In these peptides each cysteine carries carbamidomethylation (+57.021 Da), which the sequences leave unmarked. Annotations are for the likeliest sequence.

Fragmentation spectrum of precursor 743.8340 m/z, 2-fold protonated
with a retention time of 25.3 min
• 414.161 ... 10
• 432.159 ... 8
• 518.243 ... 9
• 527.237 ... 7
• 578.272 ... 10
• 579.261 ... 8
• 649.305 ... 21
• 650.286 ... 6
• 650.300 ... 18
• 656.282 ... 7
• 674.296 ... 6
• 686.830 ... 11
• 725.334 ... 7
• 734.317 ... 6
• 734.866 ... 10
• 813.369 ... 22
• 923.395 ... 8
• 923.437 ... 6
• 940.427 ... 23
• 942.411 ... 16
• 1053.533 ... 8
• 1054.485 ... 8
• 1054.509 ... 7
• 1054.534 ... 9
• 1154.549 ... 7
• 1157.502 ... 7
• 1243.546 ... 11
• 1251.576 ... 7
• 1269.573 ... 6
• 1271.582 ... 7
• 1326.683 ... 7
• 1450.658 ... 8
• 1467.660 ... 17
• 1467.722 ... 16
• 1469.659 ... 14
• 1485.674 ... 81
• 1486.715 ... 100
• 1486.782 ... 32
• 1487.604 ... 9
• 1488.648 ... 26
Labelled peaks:
414.161	b4-H2O
527.237	b5-H2O
579.261	y5
650.300	y6
656.282	b6-H2O
674.296	b6
813.369	y7
942.411	y8
Peptide candidates: {"SENTLQ(+0.98)YASTN(+0.98)EK": "85%", "none of these": "15%"}
Mods: deamidation on Q6 and deamidation on N11; Chemical formula: C61H95N15O28; Monoisotopic mass: 1485.6471 Da; Precursor error: +4.3 ppm; Matched intensity: 15%; Cleavages seen: 4 of 12; Protein match: DUF4377 domain-containing protein (D1632_09285, A0A3M7LDV6); Position in protein: 28-40; Taxon: Chryseobacterium nematophagum

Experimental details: Sample organism: Chryseobacterium nematophagum. Sample conditions: material: culture supernatant (secreted proteins); time: overnight culture; extract: TCA precipitation. The proteins underwent trypsin digestion. Spectrometer: timsTOF HT.